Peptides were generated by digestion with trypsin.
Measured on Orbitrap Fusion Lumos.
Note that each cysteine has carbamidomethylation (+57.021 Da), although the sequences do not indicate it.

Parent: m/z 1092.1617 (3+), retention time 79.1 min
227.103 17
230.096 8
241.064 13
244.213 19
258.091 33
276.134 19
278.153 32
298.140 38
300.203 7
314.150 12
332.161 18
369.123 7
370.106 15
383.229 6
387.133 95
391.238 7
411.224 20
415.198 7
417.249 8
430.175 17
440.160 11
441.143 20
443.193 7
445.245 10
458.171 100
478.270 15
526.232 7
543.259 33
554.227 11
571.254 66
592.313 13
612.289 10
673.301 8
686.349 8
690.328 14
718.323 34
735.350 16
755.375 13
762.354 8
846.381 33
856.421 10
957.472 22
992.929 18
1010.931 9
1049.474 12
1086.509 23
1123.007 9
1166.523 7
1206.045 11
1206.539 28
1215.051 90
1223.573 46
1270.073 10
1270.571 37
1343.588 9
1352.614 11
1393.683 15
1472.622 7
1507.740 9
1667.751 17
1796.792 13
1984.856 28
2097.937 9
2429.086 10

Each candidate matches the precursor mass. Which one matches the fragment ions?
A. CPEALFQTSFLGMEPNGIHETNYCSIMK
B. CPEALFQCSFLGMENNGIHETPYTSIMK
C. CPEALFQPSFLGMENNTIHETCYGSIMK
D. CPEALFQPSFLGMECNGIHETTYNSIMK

Candidate D: CPEALFQPSFLGMECNGIHETTYNSIMK.

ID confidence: confident
What each peak is:
227.103	internal-PE
230.096	a2
258.091	b2
276.134	internal-FQ
278.153	y2
298.140	internal-PEA
314.150	internal-PSF-H2O
332.161	internal-PSF
369.123	b3-H2O
387.133	b3
391.238	y3
411.224	internal-PEAL
430.175	a4
440.160	b4-H2O
445.245	internal-PSFL
458.171	b4
478.270	y4
543.259	a5
571.254	b5
592.313	y5
612.289	y10++
686.349	internal-PEALFQ
690.328	a6
718.323	b6
755.375	y6
846.381	b7
856.421	y7
957.472	y8
992.929	y17++
1049.474	y18++
1086.509	y9
1123.007	y19++
1166.523	y20++
1206.045	y21-H2O++
1206.539	y10-NH3
1215.051	y21++
1223.573	y10
1270.073	y22-H2O++
1270.571	y22-NH3++
1352.614	y23++
1393.683	y12
1667.751	y14
1796.792	y15
1984.856	y17
2097.937	y18
2429.086	y21